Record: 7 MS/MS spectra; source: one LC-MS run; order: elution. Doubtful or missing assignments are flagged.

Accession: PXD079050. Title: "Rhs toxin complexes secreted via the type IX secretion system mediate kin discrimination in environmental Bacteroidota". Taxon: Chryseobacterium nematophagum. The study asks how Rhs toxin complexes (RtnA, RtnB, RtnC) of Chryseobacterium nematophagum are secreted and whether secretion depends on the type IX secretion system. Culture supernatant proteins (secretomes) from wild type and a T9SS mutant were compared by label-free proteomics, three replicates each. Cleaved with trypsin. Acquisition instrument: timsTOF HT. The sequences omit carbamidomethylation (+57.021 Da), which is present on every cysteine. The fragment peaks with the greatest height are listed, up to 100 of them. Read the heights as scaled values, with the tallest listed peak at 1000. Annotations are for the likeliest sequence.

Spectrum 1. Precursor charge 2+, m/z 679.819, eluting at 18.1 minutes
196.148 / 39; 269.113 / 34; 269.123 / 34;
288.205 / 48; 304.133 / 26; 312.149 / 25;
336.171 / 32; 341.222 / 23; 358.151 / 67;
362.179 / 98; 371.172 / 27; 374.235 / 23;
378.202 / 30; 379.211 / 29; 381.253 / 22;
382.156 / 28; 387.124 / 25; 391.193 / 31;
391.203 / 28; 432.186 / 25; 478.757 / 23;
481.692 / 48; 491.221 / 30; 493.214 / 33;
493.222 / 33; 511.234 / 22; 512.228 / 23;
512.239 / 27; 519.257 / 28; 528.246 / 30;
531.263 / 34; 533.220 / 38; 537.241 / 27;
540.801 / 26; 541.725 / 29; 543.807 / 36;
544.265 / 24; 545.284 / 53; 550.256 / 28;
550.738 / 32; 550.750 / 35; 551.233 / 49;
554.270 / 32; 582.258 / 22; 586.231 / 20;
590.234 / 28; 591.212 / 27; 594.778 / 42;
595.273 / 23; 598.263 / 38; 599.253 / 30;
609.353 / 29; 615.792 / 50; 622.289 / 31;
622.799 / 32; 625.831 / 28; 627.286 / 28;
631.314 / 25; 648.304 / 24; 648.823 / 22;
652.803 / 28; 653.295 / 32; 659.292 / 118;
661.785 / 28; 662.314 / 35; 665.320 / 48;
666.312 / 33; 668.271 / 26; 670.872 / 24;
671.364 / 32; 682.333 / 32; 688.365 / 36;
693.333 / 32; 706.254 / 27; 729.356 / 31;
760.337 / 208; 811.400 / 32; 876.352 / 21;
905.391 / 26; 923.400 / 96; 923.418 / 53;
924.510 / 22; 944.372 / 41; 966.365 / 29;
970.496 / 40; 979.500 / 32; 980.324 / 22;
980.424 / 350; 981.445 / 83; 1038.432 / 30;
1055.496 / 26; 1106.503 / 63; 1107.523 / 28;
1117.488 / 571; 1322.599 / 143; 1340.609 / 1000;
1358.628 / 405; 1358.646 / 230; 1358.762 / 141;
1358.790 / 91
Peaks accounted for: int. HGY at 358.151, b3-NH3 at 362.179, b3 at 379.211, y3 at 391.193, y4-NH3 at 511.234, y4 at 528.246, int. YTMH at 533.220, y9-NH3^2 at 550.738, b5-NH3 at 582.258, y10^2 at 615.792, y5 at 659.292, b6-H2O at 682.333, y6 at 760.337, y7-H2O at 905.391, y7 at 923.400, y8 at 980.424, b9-NH3 at 1038.432, y9 at 1117.488, parent at 1358.628
Peptide call: QLHGYTMHSER
Reliability: secure
Explained intensity: 36%

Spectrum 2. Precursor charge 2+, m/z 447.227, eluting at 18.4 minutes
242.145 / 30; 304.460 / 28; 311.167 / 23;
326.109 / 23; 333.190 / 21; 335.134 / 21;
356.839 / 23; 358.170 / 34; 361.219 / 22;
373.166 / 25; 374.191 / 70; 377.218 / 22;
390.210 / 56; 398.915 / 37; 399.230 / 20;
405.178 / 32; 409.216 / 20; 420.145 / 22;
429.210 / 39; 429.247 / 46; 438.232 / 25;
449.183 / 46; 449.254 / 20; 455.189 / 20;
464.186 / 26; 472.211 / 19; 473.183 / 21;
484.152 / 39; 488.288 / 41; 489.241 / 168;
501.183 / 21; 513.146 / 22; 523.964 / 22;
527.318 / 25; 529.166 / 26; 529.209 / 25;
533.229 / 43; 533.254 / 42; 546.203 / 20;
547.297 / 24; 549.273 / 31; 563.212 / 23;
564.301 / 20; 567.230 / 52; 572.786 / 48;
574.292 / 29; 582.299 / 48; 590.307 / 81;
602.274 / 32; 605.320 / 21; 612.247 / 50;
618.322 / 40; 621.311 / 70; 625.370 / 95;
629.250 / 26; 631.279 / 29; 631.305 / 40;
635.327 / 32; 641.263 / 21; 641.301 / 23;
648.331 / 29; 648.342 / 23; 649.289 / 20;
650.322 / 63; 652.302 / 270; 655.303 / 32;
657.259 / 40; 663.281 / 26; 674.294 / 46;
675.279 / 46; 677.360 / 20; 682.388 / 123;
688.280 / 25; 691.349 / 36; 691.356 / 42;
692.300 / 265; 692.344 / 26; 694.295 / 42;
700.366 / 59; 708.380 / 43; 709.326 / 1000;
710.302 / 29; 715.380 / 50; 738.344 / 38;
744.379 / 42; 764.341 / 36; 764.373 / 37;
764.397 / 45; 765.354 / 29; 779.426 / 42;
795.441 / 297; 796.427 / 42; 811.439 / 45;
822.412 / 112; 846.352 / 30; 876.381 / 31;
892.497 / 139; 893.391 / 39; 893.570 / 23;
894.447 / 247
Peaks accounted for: b3 at 242.145, int. GYN at 335.134, y3-NH3 at 358.170, y4-NH3 at 472.211, y4 at 489.241, y5 at 652.302, y6-NH3 at 692.300, y6 at 709.326, y7 at 822.412
Peptide call: ALGYNNNK
Reliability: probable
Explained intensity: 33%

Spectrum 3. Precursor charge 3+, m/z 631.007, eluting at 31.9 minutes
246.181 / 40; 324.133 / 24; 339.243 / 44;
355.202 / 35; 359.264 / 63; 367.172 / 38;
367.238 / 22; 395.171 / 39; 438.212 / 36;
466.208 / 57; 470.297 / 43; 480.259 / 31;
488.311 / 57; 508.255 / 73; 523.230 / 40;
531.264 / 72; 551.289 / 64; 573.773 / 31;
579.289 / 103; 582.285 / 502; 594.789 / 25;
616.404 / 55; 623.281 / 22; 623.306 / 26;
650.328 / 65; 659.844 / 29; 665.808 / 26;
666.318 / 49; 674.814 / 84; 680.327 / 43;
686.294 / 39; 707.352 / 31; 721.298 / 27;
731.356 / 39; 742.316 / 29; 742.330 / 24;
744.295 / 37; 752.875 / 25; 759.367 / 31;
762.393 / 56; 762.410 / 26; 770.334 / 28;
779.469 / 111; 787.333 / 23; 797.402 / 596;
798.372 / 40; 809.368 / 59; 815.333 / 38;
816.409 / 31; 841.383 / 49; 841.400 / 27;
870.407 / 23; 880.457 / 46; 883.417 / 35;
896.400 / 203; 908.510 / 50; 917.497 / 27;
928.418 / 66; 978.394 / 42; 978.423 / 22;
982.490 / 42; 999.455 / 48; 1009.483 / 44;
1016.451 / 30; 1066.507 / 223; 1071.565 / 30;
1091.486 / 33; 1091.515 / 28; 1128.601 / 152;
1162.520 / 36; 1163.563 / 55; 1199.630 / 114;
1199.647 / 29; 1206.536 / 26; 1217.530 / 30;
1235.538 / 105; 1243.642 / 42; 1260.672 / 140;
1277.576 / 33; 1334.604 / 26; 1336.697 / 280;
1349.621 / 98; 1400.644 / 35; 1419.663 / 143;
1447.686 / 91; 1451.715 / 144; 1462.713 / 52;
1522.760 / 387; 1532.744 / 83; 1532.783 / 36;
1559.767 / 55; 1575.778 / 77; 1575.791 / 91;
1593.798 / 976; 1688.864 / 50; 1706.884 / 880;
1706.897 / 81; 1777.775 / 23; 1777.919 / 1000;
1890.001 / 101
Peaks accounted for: y2 at 246.181, int. ADH at 324.133, y3 at 359.264, int. AADH at 395.171, y4-H2O at 470.297, y4 at 488.311, y5 at 616.404, y11-H2O^2 at 659.844, y13-H2O^2 at 752.875, y6 at 779.469, y14^2 at 797.402, y16-H2O^2 at 880.457, y7 at 908.510, y8 at 1071.565, y9 at 1128.601, y10 at 1199.630, y11 at 1336.697, y12 at 1451.715, y13 at 1522.760, b14 at 1532.744, y14-H2O at 1575.778, y14 at 1593.798, y15-H2O at 1688.864, y15 at 1706.884, y16 at 1777.919
Peptide call: IAIAADHAGYEYKEIVK
Reliability: secure
Explained intensity: 55%
Probable co-eluting peptide: VPGISEEEFQK [z=2] - b4 at 367.238, y5 at 680.327, y6 at 809.368, b8 at 841.400, y7 at 896.400, y8 at 1009.483, y9 at 1066.507, y10 at 1163.563

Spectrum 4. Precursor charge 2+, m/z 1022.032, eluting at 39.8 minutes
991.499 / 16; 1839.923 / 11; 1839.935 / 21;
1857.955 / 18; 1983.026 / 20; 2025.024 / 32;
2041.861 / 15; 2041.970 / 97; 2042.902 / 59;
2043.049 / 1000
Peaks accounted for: b15 at 1839.923, parent at 2043.049
Peptide call: YIVKDDVTKDTIFWDGK
Reliability: uncertain

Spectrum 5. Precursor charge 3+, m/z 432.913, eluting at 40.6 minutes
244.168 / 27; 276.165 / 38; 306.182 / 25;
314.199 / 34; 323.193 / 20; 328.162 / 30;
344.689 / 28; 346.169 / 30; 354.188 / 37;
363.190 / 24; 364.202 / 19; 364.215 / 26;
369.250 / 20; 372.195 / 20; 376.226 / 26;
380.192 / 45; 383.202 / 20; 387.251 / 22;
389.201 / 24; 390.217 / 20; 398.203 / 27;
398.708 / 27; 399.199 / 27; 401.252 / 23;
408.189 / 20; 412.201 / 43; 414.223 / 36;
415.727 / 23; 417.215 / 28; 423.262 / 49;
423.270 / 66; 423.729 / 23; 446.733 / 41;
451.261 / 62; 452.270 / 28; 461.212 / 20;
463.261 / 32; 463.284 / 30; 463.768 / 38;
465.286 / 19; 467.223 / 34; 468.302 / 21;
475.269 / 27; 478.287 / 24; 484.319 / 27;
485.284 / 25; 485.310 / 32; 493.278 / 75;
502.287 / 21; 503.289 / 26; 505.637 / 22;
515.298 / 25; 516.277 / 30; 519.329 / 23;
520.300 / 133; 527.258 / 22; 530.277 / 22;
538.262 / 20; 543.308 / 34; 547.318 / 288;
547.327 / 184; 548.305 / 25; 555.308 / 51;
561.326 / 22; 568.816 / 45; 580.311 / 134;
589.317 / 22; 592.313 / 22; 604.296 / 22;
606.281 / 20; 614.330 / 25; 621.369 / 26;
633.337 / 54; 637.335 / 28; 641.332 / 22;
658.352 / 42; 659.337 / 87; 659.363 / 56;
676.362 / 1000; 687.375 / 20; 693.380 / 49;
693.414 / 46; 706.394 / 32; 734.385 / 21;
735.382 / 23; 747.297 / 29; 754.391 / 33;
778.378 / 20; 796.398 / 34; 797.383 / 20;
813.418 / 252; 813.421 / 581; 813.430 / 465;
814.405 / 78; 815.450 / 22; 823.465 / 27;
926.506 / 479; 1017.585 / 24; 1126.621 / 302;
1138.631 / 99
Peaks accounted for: y7-H2O^2 at 398.203, y7-H2O^2 M+1 at 398.708, b5 at 484.319, y10-NH3^2 at 555.308, y6-NH3 at 633.337, y7-NH3 at 796.398, y7 at 813.418, y8 at 926.506, y10 at 1126.621
Peptide call: IGLSIYDFLAGK
Reliability: favoured

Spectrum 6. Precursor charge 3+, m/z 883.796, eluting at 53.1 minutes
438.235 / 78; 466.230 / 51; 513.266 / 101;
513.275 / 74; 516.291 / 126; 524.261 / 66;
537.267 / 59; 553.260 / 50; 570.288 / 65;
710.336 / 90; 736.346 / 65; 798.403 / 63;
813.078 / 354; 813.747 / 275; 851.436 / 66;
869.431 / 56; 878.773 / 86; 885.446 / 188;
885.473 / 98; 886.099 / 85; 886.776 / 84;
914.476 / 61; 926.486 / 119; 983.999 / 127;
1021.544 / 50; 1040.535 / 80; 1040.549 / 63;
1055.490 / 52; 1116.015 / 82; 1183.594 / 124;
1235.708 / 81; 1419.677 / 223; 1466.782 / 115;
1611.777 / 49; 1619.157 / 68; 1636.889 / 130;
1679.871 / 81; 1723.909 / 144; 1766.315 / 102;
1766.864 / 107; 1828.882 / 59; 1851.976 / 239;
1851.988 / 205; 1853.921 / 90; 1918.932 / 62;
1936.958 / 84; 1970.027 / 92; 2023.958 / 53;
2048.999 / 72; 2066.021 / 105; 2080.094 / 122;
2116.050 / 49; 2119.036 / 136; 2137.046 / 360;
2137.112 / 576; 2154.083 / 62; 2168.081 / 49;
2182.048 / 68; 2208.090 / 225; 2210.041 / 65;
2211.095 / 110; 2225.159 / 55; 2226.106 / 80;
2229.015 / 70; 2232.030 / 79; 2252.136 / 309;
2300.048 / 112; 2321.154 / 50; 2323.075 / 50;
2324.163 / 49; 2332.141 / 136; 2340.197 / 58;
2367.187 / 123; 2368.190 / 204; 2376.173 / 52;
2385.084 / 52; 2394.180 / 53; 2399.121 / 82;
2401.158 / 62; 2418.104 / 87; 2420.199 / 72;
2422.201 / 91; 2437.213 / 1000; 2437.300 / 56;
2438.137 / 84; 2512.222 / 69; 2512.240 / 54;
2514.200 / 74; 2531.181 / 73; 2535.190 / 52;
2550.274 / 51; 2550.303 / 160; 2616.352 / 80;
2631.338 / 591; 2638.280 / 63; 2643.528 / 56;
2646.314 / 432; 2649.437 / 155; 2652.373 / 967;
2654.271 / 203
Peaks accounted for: b5 at 513.266, b6-NH3 at 553.260, b6 at 570.288, b8 at 798.403, y23^3 at 813.078, y17^2 at 926.486, y18^2 at 983.999, y19^2 at 1040.549, b12 at 1183.594, y13 at 1466.782, y15 at 1636.889, y16 at 1723.909, y17 at 1851.976, y19 at 2080.094, y20 at 2137.112, y21 at 2252.136, y23-NH3 at 2420.199, y23 at 2437.213, y24 at 2550.303
Peptide call: VLANDGLDQSGIDSLTEKGFEVITK
Reliability: probable
Explained intensity: 30%

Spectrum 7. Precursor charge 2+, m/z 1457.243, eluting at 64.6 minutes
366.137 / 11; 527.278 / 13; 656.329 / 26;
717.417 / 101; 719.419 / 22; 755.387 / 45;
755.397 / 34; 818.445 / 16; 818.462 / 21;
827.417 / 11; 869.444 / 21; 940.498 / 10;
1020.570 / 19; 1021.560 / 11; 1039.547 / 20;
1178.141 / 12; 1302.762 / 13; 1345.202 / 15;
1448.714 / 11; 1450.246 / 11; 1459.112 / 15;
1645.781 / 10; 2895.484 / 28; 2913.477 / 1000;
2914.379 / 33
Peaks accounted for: b6 at 656.329, y7 at 717.417, b7 at 755.397, y8 at 818.462, b8 at 869.444, y10 at 1020.570, b10 at 1039.547, parent-NH3^2 at 1448.714, parent at 2913.477
Peptide call: LDDAQIVNAVENSYLTFTTTPTATSLK
Reliability: probable
Explained intensity: 82%